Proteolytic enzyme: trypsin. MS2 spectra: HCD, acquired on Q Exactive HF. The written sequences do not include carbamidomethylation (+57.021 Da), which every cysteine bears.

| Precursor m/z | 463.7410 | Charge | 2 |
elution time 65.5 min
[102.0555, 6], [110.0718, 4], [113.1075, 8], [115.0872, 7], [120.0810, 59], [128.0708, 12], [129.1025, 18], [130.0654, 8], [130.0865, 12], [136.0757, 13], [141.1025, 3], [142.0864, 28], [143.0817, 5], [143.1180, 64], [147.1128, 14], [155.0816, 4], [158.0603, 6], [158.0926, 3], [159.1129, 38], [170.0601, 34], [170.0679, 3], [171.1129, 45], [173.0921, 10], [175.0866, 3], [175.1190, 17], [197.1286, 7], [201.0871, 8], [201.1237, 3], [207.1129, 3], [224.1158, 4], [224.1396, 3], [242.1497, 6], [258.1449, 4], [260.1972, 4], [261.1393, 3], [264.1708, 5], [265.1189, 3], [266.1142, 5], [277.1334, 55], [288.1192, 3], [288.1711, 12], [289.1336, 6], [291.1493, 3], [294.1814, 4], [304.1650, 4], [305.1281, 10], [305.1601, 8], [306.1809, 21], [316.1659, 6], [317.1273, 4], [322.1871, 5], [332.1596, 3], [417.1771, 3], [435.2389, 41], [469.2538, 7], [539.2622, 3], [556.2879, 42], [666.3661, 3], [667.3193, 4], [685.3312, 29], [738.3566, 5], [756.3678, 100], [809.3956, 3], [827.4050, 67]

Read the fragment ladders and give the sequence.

Precursor m/z = 463.7410, charge = 2+, neutral mass = 925.467 Da.

The y-ion series, read from the C-terminus, with a start of 19.018 (water plus a proton):
y1 175.1190: +156.1012 = R
y2 322.1871: +147.0681 = F
y3 469.2538: +147.0667 = F
y4 556.2879: +87.0341 = S
y5 685.3312: +129.0433 = E
y6 756.3678: +71.0366 = A
y7 827.4050: +71.0372 = A
From: last y ion; to: whole peptide (MH+); difference: 99.07 = V

b fragments, read from the N-terminus, starting with one proton (1.007):
b2 171.1129: +170.1056 = possibly A + V, or G + L/I
b3 242.1497: +71.0368 = A

For the matched peptide, VAAESFFR, the calculated mass is 925.466 Da.

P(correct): 99%
Marked peaks:
* 756.37 = y6
* 827.41 = y7
* 143.12 = a2
* 120.08 = immonium F
* 171.11 = b2
* 556.29 = y4
* 685.33 = y5
* 175.12 = y1
* 173.09 = int AE-CO
* 201.09 = int AE
* 305.16 = y2-NH3
* 115.09 = int AA-CO
* 469.25 = y3
* 242.15 = b3
* 102.06 = immonium E
* 322.19 = y2
* 738.36 = y6-H2O
* 143.08 = int AA
* 667.32 = y5-H2O
* 288.12 = int AES
* 539.26 = y4-NH3
* 158.09 = y1-NH3
* 224.14 = b3-H2O
* 809.40 = y7-H2O